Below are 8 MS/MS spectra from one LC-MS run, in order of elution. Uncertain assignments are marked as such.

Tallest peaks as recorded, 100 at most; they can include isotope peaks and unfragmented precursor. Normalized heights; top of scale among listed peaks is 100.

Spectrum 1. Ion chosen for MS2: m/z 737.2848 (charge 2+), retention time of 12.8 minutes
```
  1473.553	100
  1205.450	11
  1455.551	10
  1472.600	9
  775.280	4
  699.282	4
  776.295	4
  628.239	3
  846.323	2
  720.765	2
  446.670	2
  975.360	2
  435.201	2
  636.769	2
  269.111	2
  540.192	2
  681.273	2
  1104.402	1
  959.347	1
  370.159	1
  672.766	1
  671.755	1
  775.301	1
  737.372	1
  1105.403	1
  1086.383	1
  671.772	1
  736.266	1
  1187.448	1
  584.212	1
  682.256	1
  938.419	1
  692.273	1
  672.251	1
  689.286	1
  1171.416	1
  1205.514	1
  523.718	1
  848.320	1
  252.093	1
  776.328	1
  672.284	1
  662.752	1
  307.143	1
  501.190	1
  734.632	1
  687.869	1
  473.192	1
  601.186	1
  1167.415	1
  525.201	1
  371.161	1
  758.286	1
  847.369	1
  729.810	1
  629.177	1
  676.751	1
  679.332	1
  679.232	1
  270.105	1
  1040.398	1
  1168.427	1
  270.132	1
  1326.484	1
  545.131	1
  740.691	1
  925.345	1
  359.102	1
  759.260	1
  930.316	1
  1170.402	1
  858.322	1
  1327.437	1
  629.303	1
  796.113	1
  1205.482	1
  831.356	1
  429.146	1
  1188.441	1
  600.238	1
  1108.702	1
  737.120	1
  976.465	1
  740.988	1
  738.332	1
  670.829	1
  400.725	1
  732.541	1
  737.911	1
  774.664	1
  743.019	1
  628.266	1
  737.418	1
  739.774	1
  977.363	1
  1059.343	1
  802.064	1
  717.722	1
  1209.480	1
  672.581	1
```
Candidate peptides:
  MHTEEAPY[+79.9663]QC[+57.0215]K - 99%
PTMs: phosphorylation on Y8 and carbamidomethylation on C10
Mass error: +5.8 ppm
Bond coverage: 9 of 10
Precursor neutral mass: 1472.555 Da
Fragment matches:
269.111,b2
307.143,y2
370.159,b3
435.201,y3
584.212,b9++
628.239,b5
629.177,int. PY[+79.9663]QC[+57.0215]
662.752,y10-H2O++
671.755,y10++
672.251,y10++ 13C
681.273,b6-H2O
699.282,b6
775.280,y5
846.323,y6
975.360,y7
1086.383,y8-H2O
1104.402,y8
1105.403,y8 13C
1167.415,b9
1168.427,b9 13C
1187.448,y9-H2O
1205.450,y9
1327.437,b10
1473.553,parent

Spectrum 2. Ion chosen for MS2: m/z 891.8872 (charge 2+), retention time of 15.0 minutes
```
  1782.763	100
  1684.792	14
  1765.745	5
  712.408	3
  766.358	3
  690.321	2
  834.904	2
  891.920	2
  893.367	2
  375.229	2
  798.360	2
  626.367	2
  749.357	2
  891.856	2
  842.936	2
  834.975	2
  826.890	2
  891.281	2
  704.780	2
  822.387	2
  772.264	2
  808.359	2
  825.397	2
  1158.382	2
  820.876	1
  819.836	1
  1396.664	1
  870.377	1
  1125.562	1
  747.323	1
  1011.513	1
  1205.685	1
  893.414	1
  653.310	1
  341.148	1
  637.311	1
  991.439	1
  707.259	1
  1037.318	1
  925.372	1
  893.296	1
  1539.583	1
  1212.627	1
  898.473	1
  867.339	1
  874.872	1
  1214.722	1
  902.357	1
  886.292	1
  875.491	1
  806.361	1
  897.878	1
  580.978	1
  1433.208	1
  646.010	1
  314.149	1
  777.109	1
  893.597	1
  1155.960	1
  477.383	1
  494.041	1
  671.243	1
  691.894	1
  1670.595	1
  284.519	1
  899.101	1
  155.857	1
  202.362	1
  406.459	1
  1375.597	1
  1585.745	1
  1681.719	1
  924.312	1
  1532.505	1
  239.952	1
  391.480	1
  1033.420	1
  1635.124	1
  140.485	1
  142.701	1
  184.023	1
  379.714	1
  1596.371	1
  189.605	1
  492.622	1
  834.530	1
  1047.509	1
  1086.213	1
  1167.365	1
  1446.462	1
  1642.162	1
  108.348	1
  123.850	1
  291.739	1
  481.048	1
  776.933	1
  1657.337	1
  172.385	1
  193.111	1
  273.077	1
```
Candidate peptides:
  TSTS[+79.9663]NSNNNASLHEVK - 35%
  TSTSNS[+79.9663]NNNASLHEVK - 25%
  TS[+79.9663]TSNSNNNASLHEVK - 10%
  T[+79.9663]STSNSNNNASLHEVK - 10%
These differ only in where the modification sits.
Precursor neutral mass: 1781.760 Da
Fragment matches (top candidate):
375.229,y3
704.780,b13++
712.408,y6
747.323,y13++
772.264,b7
886.292,b8
902.357,b9-H3PO4
1011.513,y9
1125.562,y10
1681.719,y15
1782.763,parent

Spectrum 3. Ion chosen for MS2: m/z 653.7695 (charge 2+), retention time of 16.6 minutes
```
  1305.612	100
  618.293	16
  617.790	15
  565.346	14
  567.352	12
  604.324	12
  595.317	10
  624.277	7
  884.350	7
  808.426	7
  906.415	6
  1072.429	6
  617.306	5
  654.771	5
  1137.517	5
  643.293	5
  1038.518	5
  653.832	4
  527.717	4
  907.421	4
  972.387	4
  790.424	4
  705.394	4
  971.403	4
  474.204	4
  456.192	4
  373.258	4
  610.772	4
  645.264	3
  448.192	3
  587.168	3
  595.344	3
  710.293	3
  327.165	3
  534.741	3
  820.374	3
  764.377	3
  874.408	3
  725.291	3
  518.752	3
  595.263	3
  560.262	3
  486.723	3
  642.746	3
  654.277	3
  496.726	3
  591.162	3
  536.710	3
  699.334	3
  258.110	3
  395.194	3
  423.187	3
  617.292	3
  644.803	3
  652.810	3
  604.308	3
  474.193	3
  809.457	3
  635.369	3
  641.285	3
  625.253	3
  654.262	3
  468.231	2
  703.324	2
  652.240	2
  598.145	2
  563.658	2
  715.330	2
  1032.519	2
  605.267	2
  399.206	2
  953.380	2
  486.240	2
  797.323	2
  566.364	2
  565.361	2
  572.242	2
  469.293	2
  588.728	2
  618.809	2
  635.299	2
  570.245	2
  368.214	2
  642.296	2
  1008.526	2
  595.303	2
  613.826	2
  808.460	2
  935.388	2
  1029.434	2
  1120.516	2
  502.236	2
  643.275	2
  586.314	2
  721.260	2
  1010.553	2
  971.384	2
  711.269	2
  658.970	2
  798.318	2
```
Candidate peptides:
  SFTSSSPSS[+79.9663]PSR - 55%
  SFTSSSPSSPS[+79.9663]R - 15%
  SFTSSSPS[+79.9663]SPSR - 10%
  SFTSSS[+79.9663]PSSPSR - 10%
These differ only in where the modification sits.
Precursor neutral mass: 1305.524 Da
Fragment matches (top candidate):
395.194,a4
423.187,b4
527.717,y10-H2O++
536.710,y10++
645.264,parent-NH3++
699.334,y7-H3PO4
710.293,y6
797.323,y7
884.350,y8
953.380,y9-H2O
971.384,y9
1072.429,y10

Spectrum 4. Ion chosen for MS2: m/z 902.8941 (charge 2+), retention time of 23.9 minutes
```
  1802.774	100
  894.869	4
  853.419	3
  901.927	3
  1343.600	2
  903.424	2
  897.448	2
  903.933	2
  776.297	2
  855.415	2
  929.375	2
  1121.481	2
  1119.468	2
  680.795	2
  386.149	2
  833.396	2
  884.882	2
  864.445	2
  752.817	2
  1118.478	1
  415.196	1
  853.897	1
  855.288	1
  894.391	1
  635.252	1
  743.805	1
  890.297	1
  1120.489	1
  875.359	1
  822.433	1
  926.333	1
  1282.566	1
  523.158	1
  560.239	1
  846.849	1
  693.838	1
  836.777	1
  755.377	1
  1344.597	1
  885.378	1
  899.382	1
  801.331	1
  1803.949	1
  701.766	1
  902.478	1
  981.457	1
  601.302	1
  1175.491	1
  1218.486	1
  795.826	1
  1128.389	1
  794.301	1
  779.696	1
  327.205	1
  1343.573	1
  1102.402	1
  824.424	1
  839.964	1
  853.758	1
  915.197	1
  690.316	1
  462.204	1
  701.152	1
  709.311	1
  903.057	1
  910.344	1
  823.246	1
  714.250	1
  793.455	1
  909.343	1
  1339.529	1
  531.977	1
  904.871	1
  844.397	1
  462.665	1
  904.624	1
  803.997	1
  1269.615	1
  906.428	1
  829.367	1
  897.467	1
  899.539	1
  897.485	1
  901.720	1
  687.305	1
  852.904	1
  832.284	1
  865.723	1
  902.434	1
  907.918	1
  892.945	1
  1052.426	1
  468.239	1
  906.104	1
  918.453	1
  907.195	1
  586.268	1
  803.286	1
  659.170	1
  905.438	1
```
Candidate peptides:
  LTSC[+57.0215]PQPLNETS[+79.9663]YSK - 20%
  LTSC[+57.0215]PQPLNETSYS[+79.9663]K - 20%
  LTSC[+57.0215]PQPLNETSY[+79.9663]SK - 15%
  LTSC[+57.0215]PQPLNET[+79.9663]SYSK - 10%
These differ only in where the modification sits.
Precursor neutral mass: 1803.774 Da
Fragment matches (top candidate):
462.204,b4
687.305,b6
743.805,y12-NH3++
776.297,y6-H2O
794.301,y6
795.826,y13++
853.897,parent-H3PO4++
894.391,parent-NH3++
897.448,b8
1118.478,y9
1343.600,y11
1344.597,y11 13C

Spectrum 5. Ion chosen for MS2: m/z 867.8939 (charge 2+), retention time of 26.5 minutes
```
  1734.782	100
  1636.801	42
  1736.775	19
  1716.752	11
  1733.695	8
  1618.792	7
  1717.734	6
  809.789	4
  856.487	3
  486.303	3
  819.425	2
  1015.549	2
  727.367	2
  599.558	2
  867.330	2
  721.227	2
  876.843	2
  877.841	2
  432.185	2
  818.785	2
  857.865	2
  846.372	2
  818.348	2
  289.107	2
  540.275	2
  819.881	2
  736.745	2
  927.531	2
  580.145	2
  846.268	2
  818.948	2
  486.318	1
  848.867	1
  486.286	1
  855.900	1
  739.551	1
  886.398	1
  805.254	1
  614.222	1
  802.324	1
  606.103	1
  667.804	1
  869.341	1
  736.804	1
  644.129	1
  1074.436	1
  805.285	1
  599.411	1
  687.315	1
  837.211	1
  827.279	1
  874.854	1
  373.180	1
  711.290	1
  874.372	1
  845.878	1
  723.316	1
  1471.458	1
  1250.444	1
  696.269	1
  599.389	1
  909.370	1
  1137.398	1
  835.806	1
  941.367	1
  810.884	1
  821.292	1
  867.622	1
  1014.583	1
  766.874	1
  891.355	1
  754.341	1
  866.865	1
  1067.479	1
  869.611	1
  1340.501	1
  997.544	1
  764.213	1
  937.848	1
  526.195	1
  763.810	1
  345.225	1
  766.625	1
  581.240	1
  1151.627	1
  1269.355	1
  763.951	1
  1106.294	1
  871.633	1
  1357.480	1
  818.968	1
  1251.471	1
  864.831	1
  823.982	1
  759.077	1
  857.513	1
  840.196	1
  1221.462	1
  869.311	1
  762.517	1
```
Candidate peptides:
  NS[+79.9663]TGSGHSAQELPTIR - 65%
  NSTGS[+79.9663]GHSAQELPTIR - 10%
  NSTGSGHS[+79.9663]AQELPTIR - 5%
  NST[+79.9663]GSGHSAQELPTIR - 5%
These differ only in where the modification sits.
Precursor neutral mass: 1733.773 Da
Fragment matches (top candidate):
486.303,y4
599.389,y5
721.227,b7
727.367,y14++
810.884,y15++
856.487,y7
909.370,b10-H3PO4
927.531,y8
997.544,y9-NH3
1151.627,y10
1734.782,parent

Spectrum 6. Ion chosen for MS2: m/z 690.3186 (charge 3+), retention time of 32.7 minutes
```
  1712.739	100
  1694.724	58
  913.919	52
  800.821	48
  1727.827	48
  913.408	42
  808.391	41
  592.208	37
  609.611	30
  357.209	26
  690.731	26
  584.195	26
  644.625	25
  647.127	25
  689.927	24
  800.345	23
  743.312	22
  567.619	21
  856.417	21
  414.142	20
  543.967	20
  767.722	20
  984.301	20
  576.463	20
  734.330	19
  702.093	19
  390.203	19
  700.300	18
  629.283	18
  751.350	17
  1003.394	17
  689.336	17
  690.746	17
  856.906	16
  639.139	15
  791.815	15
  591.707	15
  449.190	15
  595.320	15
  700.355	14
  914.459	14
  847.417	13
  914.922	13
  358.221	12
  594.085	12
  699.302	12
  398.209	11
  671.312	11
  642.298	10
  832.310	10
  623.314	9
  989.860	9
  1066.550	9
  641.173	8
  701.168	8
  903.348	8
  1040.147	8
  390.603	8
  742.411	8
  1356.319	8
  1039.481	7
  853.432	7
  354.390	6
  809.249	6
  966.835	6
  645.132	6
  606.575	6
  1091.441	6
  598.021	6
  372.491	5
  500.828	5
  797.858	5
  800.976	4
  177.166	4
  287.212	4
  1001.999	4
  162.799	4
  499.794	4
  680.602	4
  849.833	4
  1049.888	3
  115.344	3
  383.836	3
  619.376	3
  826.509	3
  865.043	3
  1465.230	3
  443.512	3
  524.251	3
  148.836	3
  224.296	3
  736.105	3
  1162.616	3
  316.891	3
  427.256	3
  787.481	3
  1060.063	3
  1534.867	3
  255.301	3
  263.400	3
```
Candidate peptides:
  GSVILDSGHLST[+79.9663]ASSSDDLK - 70%
  GSVILDSGHLSTAS[+79.9663]SSDDLK - 10%
  GSVILDSGHLSTASS[+79.9663]SDDLK - 5%
These differ only in where the modification sits.
Precursor neutral mass: 2067.934 Da
Fragment matches (top candidate):
357.209,b4
642.298,y18+++
671.312,y19+++
699.302,y13++
734.330,y7-NH3
751.350,y7
791.815,y15-NH3++
800.345,y15++
913.408,y17++
1003.394,y9
1066.550,b11
1694.724,b17
1712.739,y16
1727.827,y17-H3PO4

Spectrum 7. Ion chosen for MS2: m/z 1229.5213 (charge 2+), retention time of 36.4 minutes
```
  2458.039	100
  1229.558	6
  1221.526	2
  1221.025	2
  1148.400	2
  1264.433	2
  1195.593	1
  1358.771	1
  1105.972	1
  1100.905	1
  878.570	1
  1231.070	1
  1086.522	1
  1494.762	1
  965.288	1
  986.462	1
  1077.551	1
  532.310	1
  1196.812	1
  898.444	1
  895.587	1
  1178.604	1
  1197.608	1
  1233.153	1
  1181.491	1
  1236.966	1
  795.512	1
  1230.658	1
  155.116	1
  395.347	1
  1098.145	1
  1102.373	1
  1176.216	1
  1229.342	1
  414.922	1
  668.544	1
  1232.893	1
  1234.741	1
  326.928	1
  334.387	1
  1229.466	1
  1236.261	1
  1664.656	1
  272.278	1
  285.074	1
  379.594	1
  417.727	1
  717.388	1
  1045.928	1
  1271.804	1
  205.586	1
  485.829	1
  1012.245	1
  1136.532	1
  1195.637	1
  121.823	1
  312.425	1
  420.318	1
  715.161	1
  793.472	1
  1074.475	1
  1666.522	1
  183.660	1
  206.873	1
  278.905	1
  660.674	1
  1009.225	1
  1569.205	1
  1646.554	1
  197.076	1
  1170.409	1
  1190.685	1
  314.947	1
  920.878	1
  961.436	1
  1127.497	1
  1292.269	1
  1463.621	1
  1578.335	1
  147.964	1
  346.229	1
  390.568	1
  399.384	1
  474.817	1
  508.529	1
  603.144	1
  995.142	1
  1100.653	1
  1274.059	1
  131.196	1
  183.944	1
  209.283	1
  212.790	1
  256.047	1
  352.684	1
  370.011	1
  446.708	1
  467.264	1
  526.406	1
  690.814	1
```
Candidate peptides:
  TFATY[+79.9663]GY[+79.9663]ALDPSLDNHQVSAK - 30%
  T[+79.9663]FATY[+79.9663]GYALDPSLDNHQVSAK - 10%
  T[+79.9663]FATYGY[+79.9663]ALDPSLDNHQVSAK - 5%
  TFAT[+79.9663]Y[+79.9663]GYALDPSLDNHQVSAK - 5%
These differ only in where the modification sits.
Precursor neutral mass: 2457.028 Da
Fragment matches (top candidate):
532.310,y5
898.444,y8
1148.400,b9
1195.593,y11
1221.025,parent-NH3++
1221.526,parent-NH3++ 13C
1494.762,y14
2458.039,parent

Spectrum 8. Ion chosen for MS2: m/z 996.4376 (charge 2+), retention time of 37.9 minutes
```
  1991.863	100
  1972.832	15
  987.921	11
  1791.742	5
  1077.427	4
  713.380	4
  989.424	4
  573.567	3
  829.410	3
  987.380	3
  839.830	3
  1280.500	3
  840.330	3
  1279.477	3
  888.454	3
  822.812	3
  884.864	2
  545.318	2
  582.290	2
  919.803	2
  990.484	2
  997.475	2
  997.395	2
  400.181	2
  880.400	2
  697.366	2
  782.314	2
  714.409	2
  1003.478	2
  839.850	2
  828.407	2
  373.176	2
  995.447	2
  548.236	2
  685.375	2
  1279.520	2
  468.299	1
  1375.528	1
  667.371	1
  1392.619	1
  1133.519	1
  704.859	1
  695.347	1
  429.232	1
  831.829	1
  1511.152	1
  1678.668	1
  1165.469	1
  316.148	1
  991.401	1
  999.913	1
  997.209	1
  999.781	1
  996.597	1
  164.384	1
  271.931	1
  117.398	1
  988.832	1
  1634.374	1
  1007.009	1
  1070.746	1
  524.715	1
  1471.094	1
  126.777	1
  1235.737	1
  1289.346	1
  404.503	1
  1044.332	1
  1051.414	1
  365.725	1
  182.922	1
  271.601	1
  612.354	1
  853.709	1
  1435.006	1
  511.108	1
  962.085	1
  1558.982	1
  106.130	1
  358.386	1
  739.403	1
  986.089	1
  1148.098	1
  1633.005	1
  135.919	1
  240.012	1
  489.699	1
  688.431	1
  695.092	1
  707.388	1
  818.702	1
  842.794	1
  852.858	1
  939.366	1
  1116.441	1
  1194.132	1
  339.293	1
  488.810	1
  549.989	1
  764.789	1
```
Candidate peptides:
  SLLDGNIDSSQY[+79.9663]EDSLR - 60%
  SLLDGNIDSSQYEDS[+79.9663]LR - 15%
  SLLDGNIDSS[+79.9663]QYEDSLR - 10%
These differ only in where the modification sits.
Precursor neutral mass: 1990.861 Da
Fragment matches (top candidate):
429.232,b4
582.290,b6-H2O
713.380,b7
782.314,y13++
828.407,b8
839.830,y14++
840.330,y14++ 13C
987.921,parent-NH3++
1077.427,y8
1279.477,y10
1375.528,y11-NH3
1791.742,y15
1991.863,parent

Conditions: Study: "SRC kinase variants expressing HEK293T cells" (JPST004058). The sample derives from Homo sapiens. HEK293T cells expressing GFP-fused SRC kinase domain variants were compared with GFP-only control cells. Phosphopeptides were enriched and analysed by phosphoproteomics to study the effects of the variants. The sample: strain: HEK293T; material: cell lysate; extract: TiO2 phosphopeptide enrichment. Peptides were produced with trypsin as the protease.